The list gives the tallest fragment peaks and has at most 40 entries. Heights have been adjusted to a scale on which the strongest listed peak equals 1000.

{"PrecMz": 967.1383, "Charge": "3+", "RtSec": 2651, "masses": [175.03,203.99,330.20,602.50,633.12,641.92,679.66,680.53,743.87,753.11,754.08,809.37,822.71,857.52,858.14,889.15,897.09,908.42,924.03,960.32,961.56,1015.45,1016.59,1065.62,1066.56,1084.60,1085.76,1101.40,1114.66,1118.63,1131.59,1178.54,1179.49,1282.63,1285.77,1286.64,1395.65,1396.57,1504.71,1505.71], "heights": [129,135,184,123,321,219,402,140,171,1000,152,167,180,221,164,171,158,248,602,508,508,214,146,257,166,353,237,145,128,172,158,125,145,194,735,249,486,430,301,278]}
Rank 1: SNQPSSAVHSSTVIPTGAYGQVAHSMASK (confidence 90%)
Mods: none; Molecular formula: C122H195N37O43S; Calculated mass: 2898.3930 Da; Share of listed intensity explained: 47%; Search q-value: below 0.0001; Residues whose order the peaks leave open: S1-Q3, P4-A7, V8-H9, S10-V13, P15-A18, G20-K29
Explained peaks: {"1015.45": "y(10)", "1178.54": "y(11)", "1504.71": "y(15)", "753.11": "y(15)²⁺", "809.37": "y(16)²⁺", "1114.66": "y(22)²⁺", "1285.77": "y(26)²⁺", "857.52": "y(26)³⁺", "330.20": "b(3)", "908.42": "b(9)", "1282.63": "b(13)", "641.92": "b(13)²⁺", "1395.65": "b(14)", "1016.59": "y(10) M+1", "1396.57": "b(14) M+1", "1505.71": "y(15) M+1"}

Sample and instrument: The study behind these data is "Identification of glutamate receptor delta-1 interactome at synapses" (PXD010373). Sample source (organism): Mus musculus. Sample details: strain: Swiss; material: brain synaptic membrane fraction; time: postnatal day 15; extract: immunoprecipitation, on-bead tryptic digest. The protein sample was treated with trypsin for digestion. These are HCD spectra acquired on Orbitrap Fusion Lumos. MS2 resolution: low (0.5 m/z tolerance).